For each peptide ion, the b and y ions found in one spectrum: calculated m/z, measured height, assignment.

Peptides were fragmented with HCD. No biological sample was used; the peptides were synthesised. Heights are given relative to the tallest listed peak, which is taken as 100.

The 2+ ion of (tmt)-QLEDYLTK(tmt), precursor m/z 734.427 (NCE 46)
358.23  100 "b1"
715.38  78 "b4"
376.28  33 "y1"
477.32  28 "y2"
471.31  22 "b2"
600.36  19 "b3"
590.41  11 "y3"
878.45  11 "b5"
753.47  9 "y4"
868.50  3 "y5"
991.53  2 "b6"
997.54  2 "y6"
1110.62  2 "y7"

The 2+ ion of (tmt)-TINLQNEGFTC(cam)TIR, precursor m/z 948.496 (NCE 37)
331.22  100 "b1"
558.34  82 "b3"
175.12  62 "y1"
854.42  54 "y7"
444.30  47 "b2"
799.49  38 "b5"
1452.69  37 "y12"
671.43  35 "b4"
1097.50  26 "y9"
1225.56  25 "y10"
1338.65  21 "y11"
1565.77  21 "y13"
1099.59  18 "b8"
913.53  17 "b6"
1042.57  15 "b7"
983.46  14 "y8"
288.20  11 "y2"
549.28  10 "y4"
1246.66  10 "b9"
650.33  9 "y5"
1721.87  9 "b13"
389.25  8 "y3"
797.40  5 "y6"
1347.71  5 "b10"
1507.74  2 "b11"
1608.79  2 "b12"

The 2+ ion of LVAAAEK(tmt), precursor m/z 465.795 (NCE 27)
718.43  100 "y5"
576.36  70 "y3"
213.16  56 "b2"
505.32  51 "y2"
647.39  47 "y4"
376.28  39 "y1"
284.20  35 "b3"
355.23  11 "b4"
359.72  11 "y5 2+"
324.20  7 "y4 2+"
409.25  6 "y6 2+"
426.27  5 "b5"
555.31  2 "b6"
817.50  2 "y6"

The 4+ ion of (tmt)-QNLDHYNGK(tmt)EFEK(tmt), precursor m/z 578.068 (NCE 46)
700.38  100 "b4"
472.27  58 "b2"
358.23  33 "b1"
376.28  27 "y1"
419.22  21 "b5 2+"
585.36  16 "b3"
505.32  12 "y2"
652.39  12 "y3"
655.38  12 "y7 2+"
598.36  9 "y6 2+"
781.43  8 "y4"
736.91  7 "y8 2+"
837.44  6 "b5"
120.08  5 "immonium F"
805.44  3 "y9 2+"
569.85  2 "y5 2+"
557.78  1 "b7 2+"

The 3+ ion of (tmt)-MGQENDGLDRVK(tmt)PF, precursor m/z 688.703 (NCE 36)
580.85  100 "y8 2+"
904.40  45 "b6"
438.29  34 "y5 2+"
263.14  16 "y2"
361.21  11 "b1"
675.33  11 "b4"
852.45  11 "y13 2+"
546.29  9 "b3"
620.40  9 "y3"
719.47  9 "y4"
673.32  8 "b10 2+"
695.39  8 "y10 2+"
1189.54  8 "b9"
961.42  7 "b7"
789.38  5 "b5"
823.94  5 "y12 2+"
418.23  4 "b2"
166.09  2 "y1"
495.80  2 "y6 2+"
638.37  2 "y9 2+"
722.86  2 "b11 2+"
759.91  2 "y11 2+"
875.57  2 "y5"
1160.70  2 "y8"

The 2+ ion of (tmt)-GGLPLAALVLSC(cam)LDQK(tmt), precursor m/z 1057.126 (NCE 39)
457.30  100 "b3"
376.28  93 "y1"
344.21  69 "b2"
504.33  68 "y2"
738.47  37 "b6"
809.51  33 "b7"
667.43  29 "b5"
922.59  26 "b8"
1092.59  20 "y7"
979.51  19 "y6"
1021.66  19 "b9"
287.19  14 "b1"
619.36  14 "y3"
732.45  13 "y4"
554.35  8 "b4"
892.48  8 "y5"
1191.66  7 "y8"

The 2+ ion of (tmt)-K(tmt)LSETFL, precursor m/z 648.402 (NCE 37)
509.32  100 "b5 2+"
458.80  82 "b4 2+"
582.86  37 "b6 2+"
279.17  14 "y2"
587.43  10 "b1"
916.59  10 "b4"
1017.63  6 "b5"
700.51  4 "b2"
132.10  3 "y1"
787.54  3 "b3"
380.22  1 "y3"